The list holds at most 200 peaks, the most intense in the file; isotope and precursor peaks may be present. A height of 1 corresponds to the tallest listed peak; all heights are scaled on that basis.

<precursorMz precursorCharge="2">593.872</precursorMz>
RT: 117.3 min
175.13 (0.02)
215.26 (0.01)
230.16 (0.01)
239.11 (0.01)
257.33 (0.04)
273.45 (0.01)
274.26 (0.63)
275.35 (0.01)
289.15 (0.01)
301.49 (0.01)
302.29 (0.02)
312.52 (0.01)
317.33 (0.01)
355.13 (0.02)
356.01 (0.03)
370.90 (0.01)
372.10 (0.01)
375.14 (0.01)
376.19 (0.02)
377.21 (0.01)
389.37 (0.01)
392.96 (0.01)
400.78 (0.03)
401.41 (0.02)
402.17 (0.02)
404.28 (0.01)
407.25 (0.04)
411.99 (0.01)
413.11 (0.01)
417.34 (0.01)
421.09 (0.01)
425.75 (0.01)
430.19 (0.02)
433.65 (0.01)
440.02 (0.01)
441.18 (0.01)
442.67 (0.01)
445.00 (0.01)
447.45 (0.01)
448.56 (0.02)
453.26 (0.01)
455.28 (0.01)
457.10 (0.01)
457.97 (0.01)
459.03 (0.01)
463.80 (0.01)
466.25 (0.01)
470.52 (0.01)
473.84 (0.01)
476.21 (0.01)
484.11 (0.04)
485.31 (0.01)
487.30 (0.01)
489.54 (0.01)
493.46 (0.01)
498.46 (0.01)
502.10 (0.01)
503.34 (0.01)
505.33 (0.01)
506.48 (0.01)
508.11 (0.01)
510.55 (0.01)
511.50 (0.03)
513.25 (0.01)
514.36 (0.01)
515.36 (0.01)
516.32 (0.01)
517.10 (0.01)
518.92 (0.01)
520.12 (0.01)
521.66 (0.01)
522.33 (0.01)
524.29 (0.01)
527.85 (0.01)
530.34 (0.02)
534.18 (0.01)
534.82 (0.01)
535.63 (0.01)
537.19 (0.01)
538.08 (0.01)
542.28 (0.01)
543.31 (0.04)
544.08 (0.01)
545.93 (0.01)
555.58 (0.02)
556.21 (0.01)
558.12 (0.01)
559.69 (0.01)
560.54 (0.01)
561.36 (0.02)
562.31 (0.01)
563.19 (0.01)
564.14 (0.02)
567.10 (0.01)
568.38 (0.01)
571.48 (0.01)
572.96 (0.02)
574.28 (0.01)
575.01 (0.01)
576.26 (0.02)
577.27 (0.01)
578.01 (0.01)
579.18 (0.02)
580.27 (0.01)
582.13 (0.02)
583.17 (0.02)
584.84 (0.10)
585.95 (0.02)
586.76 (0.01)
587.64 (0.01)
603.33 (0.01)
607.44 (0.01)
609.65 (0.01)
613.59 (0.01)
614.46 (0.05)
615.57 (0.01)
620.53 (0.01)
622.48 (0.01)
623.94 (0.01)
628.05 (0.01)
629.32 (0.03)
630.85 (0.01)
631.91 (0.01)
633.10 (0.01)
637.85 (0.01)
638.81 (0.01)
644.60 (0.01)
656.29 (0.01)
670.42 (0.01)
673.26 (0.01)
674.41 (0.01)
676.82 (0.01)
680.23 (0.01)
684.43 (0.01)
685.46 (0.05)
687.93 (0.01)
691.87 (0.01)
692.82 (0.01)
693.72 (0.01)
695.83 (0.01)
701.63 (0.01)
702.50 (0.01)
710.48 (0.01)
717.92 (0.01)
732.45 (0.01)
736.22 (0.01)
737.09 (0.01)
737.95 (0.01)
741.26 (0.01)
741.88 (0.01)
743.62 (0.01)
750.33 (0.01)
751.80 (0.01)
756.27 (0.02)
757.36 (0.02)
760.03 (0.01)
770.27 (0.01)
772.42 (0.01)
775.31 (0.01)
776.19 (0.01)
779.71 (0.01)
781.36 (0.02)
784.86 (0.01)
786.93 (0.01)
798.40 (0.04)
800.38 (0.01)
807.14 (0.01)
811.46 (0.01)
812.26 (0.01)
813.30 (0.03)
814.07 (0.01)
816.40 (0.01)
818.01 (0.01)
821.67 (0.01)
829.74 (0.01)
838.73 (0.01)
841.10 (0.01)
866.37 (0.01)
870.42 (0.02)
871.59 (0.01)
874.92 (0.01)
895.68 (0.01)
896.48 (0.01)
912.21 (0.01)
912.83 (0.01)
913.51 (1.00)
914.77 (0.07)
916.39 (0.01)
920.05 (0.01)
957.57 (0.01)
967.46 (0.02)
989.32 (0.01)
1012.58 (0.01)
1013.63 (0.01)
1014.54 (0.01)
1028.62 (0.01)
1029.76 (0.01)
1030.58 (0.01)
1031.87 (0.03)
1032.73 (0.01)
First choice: [TMT6plex]-SLLAALDVR - confident
Mods: a TMT 6/10/11-plex tag on the N-terminus
Explained intensity: 50%
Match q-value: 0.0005
Protein: N-acetyl-D-glucosamine kinase (PAPYR_4135, A0ABQ8UMP5)
Location: 1082-1090
Species: Paratrimastix pyriformis
Precursor neutral mass: 1185.729 Da
Stretches of unproven order: S1-L3
Peak labels:
175.13 → y(1)
274.26 → y(2)
543.31 → b(3)
584.84 → precursor-H2O^2
614.46 → b(4)
615.57 → b(4)+i
685.46 → b(5)
798.40 → b(6)
913.51 → b(7)

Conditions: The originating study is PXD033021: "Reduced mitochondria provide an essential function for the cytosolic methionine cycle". The sample was sourced from Paratrimastix pyriformis. Experimental condition: material: cells; tmt channels: differential centrifugation subcellular fractions (LOPIT). The protease here was trypsin. Instrument: Orbitrap Fusion; fragmentation: CID. Fragment masses are of low resolution, good to about 0.5 m/z.